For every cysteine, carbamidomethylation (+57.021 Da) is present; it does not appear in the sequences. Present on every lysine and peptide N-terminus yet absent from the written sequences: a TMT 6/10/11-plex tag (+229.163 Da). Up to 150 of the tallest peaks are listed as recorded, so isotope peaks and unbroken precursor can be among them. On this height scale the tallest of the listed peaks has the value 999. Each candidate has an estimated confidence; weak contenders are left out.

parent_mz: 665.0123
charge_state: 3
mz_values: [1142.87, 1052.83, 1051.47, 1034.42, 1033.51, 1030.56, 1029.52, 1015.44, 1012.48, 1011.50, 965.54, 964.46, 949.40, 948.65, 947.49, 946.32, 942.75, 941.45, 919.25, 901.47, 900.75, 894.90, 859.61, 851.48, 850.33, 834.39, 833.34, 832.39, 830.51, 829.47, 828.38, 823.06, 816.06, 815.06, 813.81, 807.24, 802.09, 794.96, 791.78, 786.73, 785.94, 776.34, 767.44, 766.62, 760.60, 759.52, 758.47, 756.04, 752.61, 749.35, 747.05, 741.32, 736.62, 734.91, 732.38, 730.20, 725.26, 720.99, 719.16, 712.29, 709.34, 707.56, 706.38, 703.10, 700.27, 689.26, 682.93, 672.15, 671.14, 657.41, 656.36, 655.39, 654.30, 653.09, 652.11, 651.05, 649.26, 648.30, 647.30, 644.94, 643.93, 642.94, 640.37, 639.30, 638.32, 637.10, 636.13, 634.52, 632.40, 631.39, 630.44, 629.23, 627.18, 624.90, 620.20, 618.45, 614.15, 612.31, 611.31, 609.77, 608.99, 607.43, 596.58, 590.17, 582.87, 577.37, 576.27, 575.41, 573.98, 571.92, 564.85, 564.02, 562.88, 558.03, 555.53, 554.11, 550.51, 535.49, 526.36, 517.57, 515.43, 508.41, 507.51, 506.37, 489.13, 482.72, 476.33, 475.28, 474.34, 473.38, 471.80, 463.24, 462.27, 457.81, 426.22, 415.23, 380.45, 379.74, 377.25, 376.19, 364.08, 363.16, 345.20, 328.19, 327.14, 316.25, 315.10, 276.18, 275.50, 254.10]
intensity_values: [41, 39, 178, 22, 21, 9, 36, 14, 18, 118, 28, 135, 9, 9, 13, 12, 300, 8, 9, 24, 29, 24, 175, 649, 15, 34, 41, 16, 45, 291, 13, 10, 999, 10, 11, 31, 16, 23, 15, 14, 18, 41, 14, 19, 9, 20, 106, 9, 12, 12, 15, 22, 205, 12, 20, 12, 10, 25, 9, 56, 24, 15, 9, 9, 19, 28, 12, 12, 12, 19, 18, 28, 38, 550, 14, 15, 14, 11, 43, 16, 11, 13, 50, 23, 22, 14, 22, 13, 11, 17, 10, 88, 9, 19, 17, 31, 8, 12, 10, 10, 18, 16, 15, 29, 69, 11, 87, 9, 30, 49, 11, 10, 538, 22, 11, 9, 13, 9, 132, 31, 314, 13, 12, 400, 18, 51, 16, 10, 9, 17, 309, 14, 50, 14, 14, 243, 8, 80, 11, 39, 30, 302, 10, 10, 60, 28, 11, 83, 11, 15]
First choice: ATNLEAISIDCNVSTR
Certainty: almost certain
Theoretical neutral mass: 1992.0149 Da
Precursor mass error: +0.1 ppm
Bonds covered: 9 of 15
Source protein: Pro-apoptotic serine protease NMA111 (NMA111, P53920)
Residues: 686-701
Protein's organism: Saccharomyces cerevisiae
Neutral mass: 1992.015 Da
Order not fixed by the main ion series: A1-E5, D10-C11, T15-R16
Fragment matches: 276.18 is y2+, 363.16 is y3+, 364.08 is y3+ isotope, 379.74 is b5++, 415.23 is b6++, 462.27 is y4+, 463.24 is y4+ isotope, 471.80 is b7++, 482.72 is y8++, 506.37 is b8-H2O++, 515.43 is b8++, 526.36 is y9++, 562.88 is b9-H2O++, 571.92 is b9++, 576.27 is y5+, 577.37 is y5+ isotope, 582.87 is y10++, 618.45 is y11++, 629.23 is b10++ or b4+, 709.34 is b11++, 758.47 is b5+, 759.52 is b5+ isotope, 816.06 is b13++, 829.47 is b6+, 830.51 is b6+ isotope, 833.34 is y7-H2O+, 851.48 is y7+, 859.61 is b14++, 942.75 is b7+, 964.46 is y8+, 965.54 is y8+ isotope, 1011.50 is b8-H2O+, 1012.48 is b8-H2O+ isotope, 1029.52 is b8+, 1030.56 is b8+ isotope, 1033.51 is y9-H2O+, 1051.47 is y9+

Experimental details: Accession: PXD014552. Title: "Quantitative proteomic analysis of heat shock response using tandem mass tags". The sample comes from Saccharomyces cerevisiae. Yeast proteome changes during the heat shock response were quantified with TMT 2-plex labelling to assess the precision of peptide-level quantitation using multinotch MS3. Each labelled mix combines two conditions, was fractionated by basic-pH reversed-phase chromatography, and was analysed as a series of fractions; three such experiments were run. Reduction (TCEP), alkylation (iodoacetamide), chloroform-methanol cleanup, trypsin digestion, Sep-Pak desalting, TMT 2-plex labelling, basic-pH C18 fractionation into super-fractions, nano-LC C18 on Orbitrap Fusion/Lumos with CID MS2 ion trap and SPS-HCD MS3 (multinotch). Sample details: run type: fraction series; method: TMT 2-plex, multinotch SPS-MS3, Orbitrap Fusion; fraction: super-fraction 11. Fragment m/z values are accurate only to about 0.5.